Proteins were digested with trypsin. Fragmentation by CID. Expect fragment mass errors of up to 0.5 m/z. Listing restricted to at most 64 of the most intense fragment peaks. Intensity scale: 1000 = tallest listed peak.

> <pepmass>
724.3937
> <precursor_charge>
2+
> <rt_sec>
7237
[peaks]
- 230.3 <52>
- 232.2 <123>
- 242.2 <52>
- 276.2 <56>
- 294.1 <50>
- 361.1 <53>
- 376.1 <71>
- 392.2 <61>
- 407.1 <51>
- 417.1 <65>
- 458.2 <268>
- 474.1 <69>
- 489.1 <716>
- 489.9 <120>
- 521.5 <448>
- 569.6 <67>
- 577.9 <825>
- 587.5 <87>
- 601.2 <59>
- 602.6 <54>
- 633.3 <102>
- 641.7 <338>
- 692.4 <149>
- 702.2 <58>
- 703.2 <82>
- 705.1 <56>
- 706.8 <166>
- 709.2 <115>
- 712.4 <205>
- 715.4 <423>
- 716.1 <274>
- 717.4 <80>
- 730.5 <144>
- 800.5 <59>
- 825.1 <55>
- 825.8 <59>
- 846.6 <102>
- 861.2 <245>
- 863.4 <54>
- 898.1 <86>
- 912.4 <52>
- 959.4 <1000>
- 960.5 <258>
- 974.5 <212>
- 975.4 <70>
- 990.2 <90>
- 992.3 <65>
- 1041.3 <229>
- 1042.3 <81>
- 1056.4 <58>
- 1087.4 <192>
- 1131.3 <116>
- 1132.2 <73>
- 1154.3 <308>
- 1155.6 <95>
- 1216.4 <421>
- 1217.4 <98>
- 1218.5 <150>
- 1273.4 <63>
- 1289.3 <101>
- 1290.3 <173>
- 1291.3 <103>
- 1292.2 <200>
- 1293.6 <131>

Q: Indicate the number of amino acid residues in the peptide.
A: Length: 11 residues.

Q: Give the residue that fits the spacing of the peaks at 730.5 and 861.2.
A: The gap is 130.7, which matches methionine (M), residue mass 131.0.

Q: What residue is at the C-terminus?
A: Arginine (R).

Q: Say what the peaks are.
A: 959.4 y8, 489.1 b3, 715.4 prec-H2O²⁺, 1216.4 b9, 960.5 y8 isotope, 861.2 b6, 974.5 b7, 1087.4 b8, 730.5 b5, 232.2 y2, 489.9 b3 isotope, 1131.3 y10, 846.6 y7, 1217.4 b9 isotope, 1132.2 y10 isotope, 975.4 b7 isotope, 474.1 y4, 1273.4 b10, 702.2 a5, 1056.4 y9-H2O, 361.1 y3, 294.1 y5²⁺

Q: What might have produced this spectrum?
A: [TMT6plex]-SGDIQMLLEGR (very high)

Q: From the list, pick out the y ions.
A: y2, y3, y4, y5, y7, y8 and y10.

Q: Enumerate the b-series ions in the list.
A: b3, b5, b6, b7, b8, b9 and b10.

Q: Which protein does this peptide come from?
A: Junctophilin-3 (Jph3, Q9ET77, Mus musculus), residues 512 to 522.

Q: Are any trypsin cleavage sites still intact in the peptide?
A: No site was missed.